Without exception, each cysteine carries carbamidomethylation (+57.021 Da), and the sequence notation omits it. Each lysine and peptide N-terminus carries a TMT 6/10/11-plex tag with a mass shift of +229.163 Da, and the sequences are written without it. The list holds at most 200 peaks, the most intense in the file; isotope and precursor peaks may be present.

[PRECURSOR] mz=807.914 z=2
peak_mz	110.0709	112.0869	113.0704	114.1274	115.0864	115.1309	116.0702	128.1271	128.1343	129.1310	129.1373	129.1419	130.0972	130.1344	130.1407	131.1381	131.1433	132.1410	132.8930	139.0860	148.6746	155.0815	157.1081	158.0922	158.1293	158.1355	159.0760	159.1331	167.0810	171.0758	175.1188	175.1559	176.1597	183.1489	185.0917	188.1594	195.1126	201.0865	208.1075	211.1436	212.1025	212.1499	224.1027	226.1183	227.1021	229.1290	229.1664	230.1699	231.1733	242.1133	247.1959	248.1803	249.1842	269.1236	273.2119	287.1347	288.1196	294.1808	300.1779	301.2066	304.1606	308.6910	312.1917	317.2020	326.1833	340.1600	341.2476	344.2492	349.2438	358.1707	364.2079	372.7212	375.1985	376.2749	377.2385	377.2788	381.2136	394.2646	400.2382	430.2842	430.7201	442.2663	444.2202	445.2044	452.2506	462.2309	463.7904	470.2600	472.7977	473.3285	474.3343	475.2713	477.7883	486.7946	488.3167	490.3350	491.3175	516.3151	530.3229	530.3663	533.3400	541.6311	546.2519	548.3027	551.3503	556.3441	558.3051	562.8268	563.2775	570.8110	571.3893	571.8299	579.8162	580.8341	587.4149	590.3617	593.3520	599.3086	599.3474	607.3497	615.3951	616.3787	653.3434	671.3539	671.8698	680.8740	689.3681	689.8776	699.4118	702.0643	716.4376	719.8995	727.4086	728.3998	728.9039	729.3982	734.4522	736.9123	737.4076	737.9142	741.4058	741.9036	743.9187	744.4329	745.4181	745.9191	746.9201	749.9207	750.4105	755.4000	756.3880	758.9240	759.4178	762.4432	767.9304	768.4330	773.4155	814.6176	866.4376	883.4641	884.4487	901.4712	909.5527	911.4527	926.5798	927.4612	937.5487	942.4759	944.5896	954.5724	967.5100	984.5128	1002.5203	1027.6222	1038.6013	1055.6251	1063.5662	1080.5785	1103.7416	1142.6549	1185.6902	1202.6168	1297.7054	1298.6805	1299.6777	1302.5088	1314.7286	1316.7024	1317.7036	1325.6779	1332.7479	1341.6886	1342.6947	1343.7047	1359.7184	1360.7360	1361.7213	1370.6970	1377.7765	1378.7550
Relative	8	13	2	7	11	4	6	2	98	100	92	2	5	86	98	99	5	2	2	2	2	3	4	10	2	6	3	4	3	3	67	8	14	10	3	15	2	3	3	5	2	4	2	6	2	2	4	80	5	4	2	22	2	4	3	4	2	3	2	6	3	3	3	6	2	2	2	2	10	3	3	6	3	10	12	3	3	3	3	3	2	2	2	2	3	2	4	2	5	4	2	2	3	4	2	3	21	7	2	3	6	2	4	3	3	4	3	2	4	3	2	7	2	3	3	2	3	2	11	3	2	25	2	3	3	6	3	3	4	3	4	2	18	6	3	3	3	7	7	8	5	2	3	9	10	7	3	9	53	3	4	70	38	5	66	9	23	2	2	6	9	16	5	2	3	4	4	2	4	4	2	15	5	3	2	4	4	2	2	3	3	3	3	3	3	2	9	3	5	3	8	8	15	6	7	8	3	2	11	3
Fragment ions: 175.1188 -> y1 | 304.1606 -> y2 | 375.1985 -> y3 | 462.2309 -> y4 | 563.2775 -> y5 | 773.4155 -> y7 | 901.4712 -> y8 | 377.2385 -> b1 | 533.3400 -> b2 | 157.1081 -> y1-H2O | 158.0922 -> y1-NH3 | 287.1347 -> y2-NH3 | 358.1707 -> y3-NH3 | 444.2202 -> y4-H2O | 445.2044 -> y4-NH3 | 546.2519 -> y5-NH3 | 755.4000 -> y7-H2O | 756.3880 -> y7-NH3 | 883.4641 -> y8-H2O | 884.4487 -> y8-NH3 | 984.5128 -> y9-H3PO4 | 570.8110 -> y10-H3PO4++ | 516.3151 -> b2-NH3 | 616.3787 -> b3-H3PO4 | 744.4329 -> b4-H3PO4 | 954.5724 -> b6-H3PO4 | 477.7883 -> b6-H3PO4++ | 1055.6251 -> b7-H3PO4 | 1142.6549 -> b8-H3PO4 | 571.8299 -> b8-H3PO4++ | 607.3497 -> b9-H3PO4++ | 671.8698 -> b10-H3PO4++ | 349.2438 -> a1 | 758.9240 -> prec-H3PO4++ | 288.1196 -> int SAE | 294.1808 -> int PIT-H2O | 312.1917 -> int PIT | 470.2600 -> int PITSA | 112.0869 -> imm(R-NH3) | 230.1699 -> tag ion | 128.1271 -> reporter ion | 128.1343 -> reporter ion | 129.1310 -> reporter ion | 129.1373 -> reporter ion | 129.1419 -> reporter ion | 130.1344 -> reporter ion | 130.1407 -> reporter ion | 131.1381 -> reporter ion | 131.1433 -> reporter ion | 132.1410 -> reporter ion M+1 | 231.1733 -> tag ion M+1
Potential peptides: {"FRT(ph)QPITSAER": "near certain"}
Formula: C64[13C]4H113N19[15N]O23P | Calculated mass: 1613.8130 Da | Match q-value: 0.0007 | Organism: Homo sapiens | Order not fixed by the main ion series: P5-I6

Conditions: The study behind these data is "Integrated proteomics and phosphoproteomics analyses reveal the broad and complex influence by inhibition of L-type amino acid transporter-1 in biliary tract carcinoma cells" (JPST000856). Derived from Homo sapiens. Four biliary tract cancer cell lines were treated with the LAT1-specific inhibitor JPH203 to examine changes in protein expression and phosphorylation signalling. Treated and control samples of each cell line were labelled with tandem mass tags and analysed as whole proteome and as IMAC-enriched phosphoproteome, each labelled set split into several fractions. Experimental condition: strain: KKU-213; material: biliary tract cancer cells; extract: IMAC phosphopeptide enrichment. The protease used was trypsin. Tandem mass spectra were obtained on Q Exactive.